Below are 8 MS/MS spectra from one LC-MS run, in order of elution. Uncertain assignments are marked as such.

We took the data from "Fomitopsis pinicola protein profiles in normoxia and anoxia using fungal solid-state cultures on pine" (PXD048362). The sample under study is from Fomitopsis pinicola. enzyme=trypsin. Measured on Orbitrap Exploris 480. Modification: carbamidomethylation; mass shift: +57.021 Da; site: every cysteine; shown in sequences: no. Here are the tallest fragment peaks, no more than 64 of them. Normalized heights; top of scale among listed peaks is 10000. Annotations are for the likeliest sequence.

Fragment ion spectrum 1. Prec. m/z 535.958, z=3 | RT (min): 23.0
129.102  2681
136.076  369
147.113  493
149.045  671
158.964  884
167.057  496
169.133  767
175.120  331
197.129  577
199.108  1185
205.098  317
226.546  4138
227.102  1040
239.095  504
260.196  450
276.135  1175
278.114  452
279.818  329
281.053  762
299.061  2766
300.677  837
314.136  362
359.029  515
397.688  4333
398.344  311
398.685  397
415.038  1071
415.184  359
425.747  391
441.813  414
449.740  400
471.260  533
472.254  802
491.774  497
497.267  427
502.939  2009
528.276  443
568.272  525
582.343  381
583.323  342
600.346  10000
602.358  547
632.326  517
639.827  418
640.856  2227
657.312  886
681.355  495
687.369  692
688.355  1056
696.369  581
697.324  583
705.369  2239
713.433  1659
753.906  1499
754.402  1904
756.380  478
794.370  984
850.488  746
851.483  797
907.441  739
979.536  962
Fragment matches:
- y1-H2O, 129.10
- y1, 147.11
- a2, 169.13
- b2, 197.13
- y5++, 300.68
- internal-PES, 314.14
- internal-PEST, 415.18
- y7++, 425.75
- y13+++, 502.94
- y5-H2O, 582.34
- y5-NH3, 583.32
- y5, 600.35
- y11++, 640.86
- internal-PESTLE, 657.31
- y12-H2O++, 696.37
- y12++, 705.37
- y6, 713.43
- y13++, 753.91
- y13++ 13C, 754.40
- b7, 756.38
- y7, 850.49
- y8, 979.54
Likeliest peptide: VPESTLEHLPAREK, probability 99%
Neutral mass: 1604.852 Da

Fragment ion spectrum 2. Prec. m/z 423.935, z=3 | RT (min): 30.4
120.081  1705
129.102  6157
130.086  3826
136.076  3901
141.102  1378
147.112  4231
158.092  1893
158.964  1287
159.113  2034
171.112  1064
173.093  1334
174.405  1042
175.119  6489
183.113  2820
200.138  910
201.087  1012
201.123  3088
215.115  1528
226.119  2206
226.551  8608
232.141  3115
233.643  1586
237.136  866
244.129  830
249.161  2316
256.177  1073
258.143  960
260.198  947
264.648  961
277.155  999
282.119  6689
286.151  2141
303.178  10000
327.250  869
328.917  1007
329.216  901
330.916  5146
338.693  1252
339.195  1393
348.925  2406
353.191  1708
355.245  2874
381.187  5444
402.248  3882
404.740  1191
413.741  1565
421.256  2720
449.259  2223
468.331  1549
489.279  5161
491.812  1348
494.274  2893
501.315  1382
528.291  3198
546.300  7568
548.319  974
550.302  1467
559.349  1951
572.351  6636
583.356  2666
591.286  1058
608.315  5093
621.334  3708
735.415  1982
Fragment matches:
- b2-NH3++, 120.08
- y1-H2O, 129.10
- y1-NH3, 130.09
- y1, 147.11
- b2, 256.18
- y2, 260.20
- a3, 327.25
- b3, 355.25
- b7-H2O++, 404.74
- b7++, 413.74
- b8++, 449.26
- b4, 468.33
- y5, 559.35
- b5, 583.36
Likeliest peptide: RVVLDKDALLK, probability 99%
Source protein: NAD-binding protein (FOMPIDRAFT_135765, S8E9E2); Neutral mass: 1268.783 Da
Probably co-isolated: SGHVINLGSVAGR (3+), giving y1 175.12, y2 232.14, b3 282.12, y3 303.18, b4 381.19, y4 402.25, y5 489.28, b5 494.27, y6 546.30, b6 608.32

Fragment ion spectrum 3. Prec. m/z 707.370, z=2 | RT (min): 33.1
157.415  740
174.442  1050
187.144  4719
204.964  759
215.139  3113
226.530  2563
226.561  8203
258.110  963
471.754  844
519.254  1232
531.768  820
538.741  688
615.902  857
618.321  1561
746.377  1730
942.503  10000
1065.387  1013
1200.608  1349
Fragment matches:
- a2, 187.14
- b2, 215.14
- internal-EQ, 258.11
- y9++, 471.75
- y5, 519.25
- y6, 618.32
- y7, 746.38
- y9, 942.50
Likeliest peptide: TLEQPVQVGSAER, probability 90%
Source protein: ARM repeat-containing protein (FOMPIDRAFT_148769, S8FBW6); Neutral mass: 1412.725 Da

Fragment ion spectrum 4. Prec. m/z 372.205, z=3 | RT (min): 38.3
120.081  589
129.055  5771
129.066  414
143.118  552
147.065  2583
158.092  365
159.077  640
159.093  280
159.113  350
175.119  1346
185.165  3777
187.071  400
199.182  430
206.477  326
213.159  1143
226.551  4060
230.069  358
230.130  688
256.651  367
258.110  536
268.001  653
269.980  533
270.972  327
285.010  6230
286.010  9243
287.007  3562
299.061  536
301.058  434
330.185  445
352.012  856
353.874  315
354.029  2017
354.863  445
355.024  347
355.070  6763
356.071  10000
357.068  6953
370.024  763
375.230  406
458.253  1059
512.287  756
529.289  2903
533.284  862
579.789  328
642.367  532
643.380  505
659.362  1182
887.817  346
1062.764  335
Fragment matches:
- immonium F, 120.08
- a2, 143.12
- y1-NH3, 158.09
- y1, 175.12
- y4++, 256.65
- y5++, 330.19
- y5, 659.36
Likeliest peptide: VADAVFHLSR, probability 90%
Source protein: TPR-like protein (FOMPIDRAFT_1047733, S8EHH3); Neutral mass: 1113.593 Da

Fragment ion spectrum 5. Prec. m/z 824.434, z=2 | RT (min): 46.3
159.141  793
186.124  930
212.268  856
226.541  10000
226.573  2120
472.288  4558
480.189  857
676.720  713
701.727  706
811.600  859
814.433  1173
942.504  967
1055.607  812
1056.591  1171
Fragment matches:
- y4, 472.29
- b4, 480.19
- y8, 814.43
- y9, 942.50
Likeliest peptide: NNHNILQGVADPSLR, probability 90%
Neutral mass: 1646.853 Da

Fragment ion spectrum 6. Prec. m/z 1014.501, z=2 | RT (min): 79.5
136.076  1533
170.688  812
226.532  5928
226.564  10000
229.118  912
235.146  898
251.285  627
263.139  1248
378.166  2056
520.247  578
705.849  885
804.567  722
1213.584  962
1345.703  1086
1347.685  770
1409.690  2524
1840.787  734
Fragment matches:
- immonium Y, 136.08
- a2, 235.15
- b2, 263.14
- b3, 378.17
- y12, 1213.58
- y14, 1409.69
Likeliest peptide: YVDLQPVGM(ox)GAFGLVCSAK, probability 60%
Neutral mass: 2026.987 Da

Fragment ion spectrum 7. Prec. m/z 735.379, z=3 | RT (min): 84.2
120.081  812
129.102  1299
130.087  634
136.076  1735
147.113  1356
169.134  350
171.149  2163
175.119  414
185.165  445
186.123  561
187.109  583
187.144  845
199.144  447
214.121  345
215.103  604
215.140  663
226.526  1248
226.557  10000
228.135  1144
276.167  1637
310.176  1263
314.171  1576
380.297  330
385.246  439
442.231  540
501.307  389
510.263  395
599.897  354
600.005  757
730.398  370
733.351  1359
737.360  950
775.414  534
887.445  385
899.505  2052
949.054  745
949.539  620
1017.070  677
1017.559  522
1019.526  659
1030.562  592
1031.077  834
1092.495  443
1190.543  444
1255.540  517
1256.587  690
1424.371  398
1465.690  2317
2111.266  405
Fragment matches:
- immonium Y, 136.08
- a2, 171.15
- y1, 175.12
- b2, 199.14
- y2, 276.17
- b3, 314.17
- internal-DVLN, 442.23
- y11++, 733.35
- y14-H2O++, 887.45
- y8, 1092.50
- y11, 1465.69
Likeliest peptide: VVDVLNVPLYEEWKEDTR, probability 90%
Neutral mass: 2203.115 Da

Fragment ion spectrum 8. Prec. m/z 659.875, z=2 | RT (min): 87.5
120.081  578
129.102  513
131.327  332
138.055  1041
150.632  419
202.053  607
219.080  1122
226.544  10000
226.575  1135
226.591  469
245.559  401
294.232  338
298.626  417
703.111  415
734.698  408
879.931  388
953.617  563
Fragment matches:
- immonium F, 120.08
- y1-H2O, 129.10
- b2, 219.08
- y9, 953.62
Likeliest peptide: AM(ox)FPLALEVLAK, probability 60%
Neutral mass: 1317.735 Da